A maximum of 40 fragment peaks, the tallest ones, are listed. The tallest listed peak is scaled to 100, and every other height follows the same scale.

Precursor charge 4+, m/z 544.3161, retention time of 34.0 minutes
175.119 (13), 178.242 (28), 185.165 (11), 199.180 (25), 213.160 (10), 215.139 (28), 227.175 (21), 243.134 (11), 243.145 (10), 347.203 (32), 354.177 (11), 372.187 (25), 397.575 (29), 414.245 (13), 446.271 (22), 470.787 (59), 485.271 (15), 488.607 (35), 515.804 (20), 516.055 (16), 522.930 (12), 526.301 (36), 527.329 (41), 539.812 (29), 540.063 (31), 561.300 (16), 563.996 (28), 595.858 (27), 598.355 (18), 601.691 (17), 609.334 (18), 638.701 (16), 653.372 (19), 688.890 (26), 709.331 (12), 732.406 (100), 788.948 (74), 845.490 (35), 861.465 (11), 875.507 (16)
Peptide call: GGKEILLSADHIIIATGGRPR [0.99]
Modifications: none
Elemental formula: C95H164N30O28
Theoretical neutral mass: 2173.2331 Da
Explained intensity: 77%
Bond coverage: 13 of 20
Species: Homo sapiens
Neutral mass: 2173.235 Da
Peak assignments: 175.119 (y1 +R); 414.245 (y8++); 470.787 (y9++ +I); 527.329 (y10++ +I); 595.858 (y11++ +H); 397.575 (y11+++); 653.372 (y12++ +D); 688.890 (y13++ +A); 732.406 (y14++ +S); 488.607 (y14+++); 788.948 (y15++ +L); 526.301 (y15+++); 601.691 (y17+++ +IL); 515.804 (y19++++ +KE); 243.145 (b3 +GGK); 372.187 (b4 +E); 485.271 (b5 +I); 598.355 (b6 +L); 561.300 (b11++); 354.177 (b4-H2O); 609.334 (b12-NH3++); 539.812 (precursor-H2O++++); 540.063 (precursor-NH3++++); 199.180 (internal-IL-CO); 215.139 (internal-EI-CO); 227.175 (internal-IL); 243.134 (internal-EI); 516.055 (y19++++ isotope)

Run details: The analysed material came from Homo sapiens. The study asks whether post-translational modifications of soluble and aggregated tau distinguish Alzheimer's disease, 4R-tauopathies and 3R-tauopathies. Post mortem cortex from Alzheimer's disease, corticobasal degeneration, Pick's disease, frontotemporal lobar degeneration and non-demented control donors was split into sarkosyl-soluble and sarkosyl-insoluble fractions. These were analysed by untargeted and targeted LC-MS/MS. Sample conditions: material: post mortem brain cortex. Proteolysis: trypsin. Run on Orbitrap Fusion Lumos, fragmented with HCD.